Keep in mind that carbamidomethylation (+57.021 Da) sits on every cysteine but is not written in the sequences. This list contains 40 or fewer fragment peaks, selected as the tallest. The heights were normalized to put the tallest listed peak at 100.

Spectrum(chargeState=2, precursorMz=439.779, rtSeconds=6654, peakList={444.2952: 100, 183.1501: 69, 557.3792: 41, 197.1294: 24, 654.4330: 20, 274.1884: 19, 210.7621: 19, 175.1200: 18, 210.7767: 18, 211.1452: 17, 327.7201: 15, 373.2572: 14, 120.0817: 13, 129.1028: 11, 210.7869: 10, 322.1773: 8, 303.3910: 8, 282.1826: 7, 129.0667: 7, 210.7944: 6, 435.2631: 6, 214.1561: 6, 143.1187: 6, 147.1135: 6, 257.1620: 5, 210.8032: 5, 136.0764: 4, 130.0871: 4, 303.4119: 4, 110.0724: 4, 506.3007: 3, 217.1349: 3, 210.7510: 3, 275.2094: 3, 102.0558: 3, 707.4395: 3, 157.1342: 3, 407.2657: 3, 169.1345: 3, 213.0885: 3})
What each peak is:
y1 +R	175.1200
y2 +V	274.1884
y3 +V	373.2572
y4 +A	444.2952
y5 +I	557.3792
y6 +P	654.4330
y6^2	327.7201
b3 +(pyro)-QIP	322.1773
b4 +I	435.2631
b5 +A	506.3007
y2-NH3	257.1620
a2	197.1294
a4	407.2657
IP-CO internal	183.1501
IP internal	211.1452
PIA internal	282.1826
Hits:
#1 (pyro)-QIPIAVVR, probability 99%
Modifications: cyclisation to pyroglutamate on the N-terminus
Chemical formula: C41H71N11O10
Calculated mass: 877.5385 Da
Taxon: Drosophila melanogaster
Observed mass: 877.543 Da
Order not shown by the fragments: Q1-I2

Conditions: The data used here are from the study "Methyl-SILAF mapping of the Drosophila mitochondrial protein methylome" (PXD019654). Sample species: Drosophila melanogaster. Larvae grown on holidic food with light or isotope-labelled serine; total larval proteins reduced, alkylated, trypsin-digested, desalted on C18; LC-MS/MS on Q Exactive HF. The peptides result from digestion with trypsin. Method used for fragmentation: HCD.